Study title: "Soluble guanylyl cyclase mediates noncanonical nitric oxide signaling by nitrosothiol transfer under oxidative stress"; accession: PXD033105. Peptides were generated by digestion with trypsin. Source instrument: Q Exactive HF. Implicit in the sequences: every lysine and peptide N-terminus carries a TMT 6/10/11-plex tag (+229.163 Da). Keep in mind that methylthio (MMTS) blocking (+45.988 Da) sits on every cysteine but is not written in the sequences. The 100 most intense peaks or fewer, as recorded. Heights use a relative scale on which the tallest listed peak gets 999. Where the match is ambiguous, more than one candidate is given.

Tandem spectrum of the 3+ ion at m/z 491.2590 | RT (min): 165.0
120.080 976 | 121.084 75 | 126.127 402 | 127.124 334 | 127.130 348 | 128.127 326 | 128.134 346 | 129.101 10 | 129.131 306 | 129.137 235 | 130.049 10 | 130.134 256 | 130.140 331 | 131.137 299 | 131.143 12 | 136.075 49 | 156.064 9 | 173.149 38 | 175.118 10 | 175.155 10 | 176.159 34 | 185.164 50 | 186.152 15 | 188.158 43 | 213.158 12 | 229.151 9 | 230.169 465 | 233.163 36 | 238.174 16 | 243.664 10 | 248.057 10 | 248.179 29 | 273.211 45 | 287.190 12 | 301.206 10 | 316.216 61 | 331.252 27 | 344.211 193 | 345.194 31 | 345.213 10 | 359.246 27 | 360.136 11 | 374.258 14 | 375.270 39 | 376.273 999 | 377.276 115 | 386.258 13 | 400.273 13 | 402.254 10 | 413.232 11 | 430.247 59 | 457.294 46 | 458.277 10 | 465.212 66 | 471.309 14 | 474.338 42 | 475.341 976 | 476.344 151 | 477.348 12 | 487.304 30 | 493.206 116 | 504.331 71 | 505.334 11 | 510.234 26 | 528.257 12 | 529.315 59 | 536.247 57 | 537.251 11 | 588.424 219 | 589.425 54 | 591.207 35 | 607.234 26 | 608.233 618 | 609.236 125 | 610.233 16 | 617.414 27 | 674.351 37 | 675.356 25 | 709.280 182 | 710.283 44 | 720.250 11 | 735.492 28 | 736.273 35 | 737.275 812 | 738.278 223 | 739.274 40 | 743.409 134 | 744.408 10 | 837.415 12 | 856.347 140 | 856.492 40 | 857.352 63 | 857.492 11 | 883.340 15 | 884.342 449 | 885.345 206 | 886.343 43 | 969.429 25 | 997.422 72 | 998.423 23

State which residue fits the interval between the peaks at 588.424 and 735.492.
Here the gap is 147.068, a match for phenylalanine (F) with its residue mass of 147.068.

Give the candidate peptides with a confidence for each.
NCDEFLVK (99%)

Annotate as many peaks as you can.
376.273 y1
475.341 y2
238.174 y2^2
588.424 y3
735.492 y4
344.211 b1
493.206 b2
608.233 b3
737.275 b4
884.342 b5
997.422 b6
359.246 y1-NH3
591.207 b3-NH3
720.250 b4-NH3
316.216 a1
465.212 a2
709.280 a4
856.347 a5
969.429 a6
185.164 int(LV-CO)
213.158 int(LV)
120.080 Imm-F
230.169 intact tag
126.127 reporter
127.124 reporter
127.130 reporter
128.127 reporter
128.134 reporter
129.131 reporter
129.137 reporter
130.134 reporter
130.140 reporter
131.137 reporter
131.143 reporter
121.084 Imm-F 13C
345.213 b1 13C
377.276 y1 13C
476.344 y2 13C
477.348 y2 13C2
589.425 y3 13C
609.236 b3 13C
710.283 a4 13C
738.278 b4 13C
857.352 a5 13C
885.345 b5 13C
886.343 b5 13C2
998.423 b6 13C

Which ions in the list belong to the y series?
y1, y2, y3 and y4.

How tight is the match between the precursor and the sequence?
The theoretical m/z is 491.2612, which gives an error of -4.4 ppm.